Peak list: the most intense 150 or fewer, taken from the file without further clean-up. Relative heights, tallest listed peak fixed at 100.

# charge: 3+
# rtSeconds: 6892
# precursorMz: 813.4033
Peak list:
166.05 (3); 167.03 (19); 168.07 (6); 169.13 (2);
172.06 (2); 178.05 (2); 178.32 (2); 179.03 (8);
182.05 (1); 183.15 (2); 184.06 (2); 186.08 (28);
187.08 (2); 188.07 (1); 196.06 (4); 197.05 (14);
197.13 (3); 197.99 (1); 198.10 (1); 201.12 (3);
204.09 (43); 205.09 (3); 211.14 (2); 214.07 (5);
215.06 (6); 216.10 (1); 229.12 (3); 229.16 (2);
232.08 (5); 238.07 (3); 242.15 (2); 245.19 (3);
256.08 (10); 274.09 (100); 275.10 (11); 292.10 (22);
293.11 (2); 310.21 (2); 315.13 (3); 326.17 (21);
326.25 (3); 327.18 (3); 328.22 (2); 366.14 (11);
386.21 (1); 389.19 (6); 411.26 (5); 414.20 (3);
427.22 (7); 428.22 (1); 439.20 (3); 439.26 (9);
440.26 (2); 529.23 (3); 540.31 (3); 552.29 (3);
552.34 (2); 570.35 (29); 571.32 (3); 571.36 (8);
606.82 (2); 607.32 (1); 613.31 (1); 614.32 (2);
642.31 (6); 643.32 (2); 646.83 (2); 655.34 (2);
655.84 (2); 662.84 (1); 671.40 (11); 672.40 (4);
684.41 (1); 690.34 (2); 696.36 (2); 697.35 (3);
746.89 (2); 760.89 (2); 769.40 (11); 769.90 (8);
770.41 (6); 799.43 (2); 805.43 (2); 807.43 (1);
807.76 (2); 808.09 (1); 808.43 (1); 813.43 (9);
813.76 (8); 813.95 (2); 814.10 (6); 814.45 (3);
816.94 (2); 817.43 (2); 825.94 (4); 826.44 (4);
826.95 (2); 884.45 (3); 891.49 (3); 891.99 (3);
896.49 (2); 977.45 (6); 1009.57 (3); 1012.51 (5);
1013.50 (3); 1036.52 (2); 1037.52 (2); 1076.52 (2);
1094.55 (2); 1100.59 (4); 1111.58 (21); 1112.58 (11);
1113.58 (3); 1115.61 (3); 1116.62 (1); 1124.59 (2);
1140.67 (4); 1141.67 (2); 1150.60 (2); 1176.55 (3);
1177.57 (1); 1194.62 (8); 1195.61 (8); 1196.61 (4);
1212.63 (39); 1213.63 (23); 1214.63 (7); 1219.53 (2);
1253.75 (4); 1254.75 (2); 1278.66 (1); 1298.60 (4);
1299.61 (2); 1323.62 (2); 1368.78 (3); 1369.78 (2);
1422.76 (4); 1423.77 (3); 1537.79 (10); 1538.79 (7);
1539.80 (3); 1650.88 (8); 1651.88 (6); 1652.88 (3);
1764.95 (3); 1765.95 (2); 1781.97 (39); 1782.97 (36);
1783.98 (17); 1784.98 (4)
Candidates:
* AGGEVDLKNQVT[Glycan:O-HexNAc1Hex1NeuAc1]PLDIL (90%)
Modifications: O-linked sugar of composition HexNAc1Hex1NeuAc1 on T12
Monoisotopic mass: 2437.1847 Da
Matched intensity: 75%
Species: Homo sapiens
Observed mass: 2437.188 Da
Labelled peaks:
168.07 → HexNAc-2H2O
183.15 → int. PL-CO
186.08 → HexNAc-H2O
187.08 → HexNAc-H2O iso1
201.12 → int. VT
204.09 → HexNAc
205.09 → HexNAc iso1
211.14 → int. PL
229.12 → int. EV
245.19 → y(2)
274.09 → NeuAc-H2O
275.10 → NeuAc-H2O iso1
292.10 → NeuAc
293.11 → NeuAc iso1
315.13 → b(4)
326.17 → int. PLD
327.18 → int. PLD iso1
366.14 → HexHexNAc
386.21 → a(5)
411.26 → int. VTPL
414.20 → b(5)
427.22 → int. TPLD
428.22 → int. TPLD iso1
439.26 → int. PLDI
440.26 → int. PLDI iso1
529.23 → b(6)
552.34 → y(5)-H2O
570.35 → y(5)
571.36 → y(5) iso1
606.82 → b(12)++
607.32 → b(12)++ iso1
614.32 → a(7)
642.31 → b(7)
643.32 → b(7) iso1
646.83 → b(13)-NH3++
655.34 → b(13)++
671.40 → y(6)
672.40 → y(6) iso1
760.89 → b(15)-NH3++
769.40 → b(15)++
769.90 → b(15)++ iso1
770.41 → b(15)++ iso2
816.94 → b(16)-H2O++
817.43 → b(16)-NH3++
825.94 → b(16)++
826.44 → b(16)++ iso1
826.95 → b(16)++ iso2
884.45 → b(9)
891.49 → Y0++
891.99 → Y0++ iso1
1012.51 → b(10)
1094.55 → b(11)-NH3
1111.58 → b(11)
1112.58 → b(11) iso1
1113.58 → b(11) iso2
1140.67 → y(10)
1141.67 → y(10) iso1
1194.62 → b(12)-H2O
1195.61 → b(12)-H2O iso1
1196.61 → b(12)-H2O iso2
1212.63 → b(12)
1213.63 → b(12) iso1
1214.63 → b(12) iso2
1253.75 → y(11)
1254.75 → y(11) iso1
1368.78 → y(12)
1369.78 → y(12) iso1
1422.76 → b(14)
1423.77 → b(14) iso1
1537.79 → b(15)
1538.79 → b(15) iso1
1539.80 → b(15) iso2
1650.88 → b(16)
1651.88 → b(16) iso1
1652.88 → b(16) iso2
1781.97 → Y0
1782.97 → Y0 iso1
1783.98 → Y0 iso2
1784.98 → Y0 iso3

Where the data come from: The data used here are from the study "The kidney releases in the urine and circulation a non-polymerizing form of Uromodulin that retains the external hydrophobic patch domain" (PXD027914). Species of origin: Homo sapiens. Recorded for this sample: method: Orbitrap Fusion Lumos, chymotrypsin digest, EThcD. Proteins were subjected to digestion with chymotrypsin. The spectra were recorded with HCD fragmentation.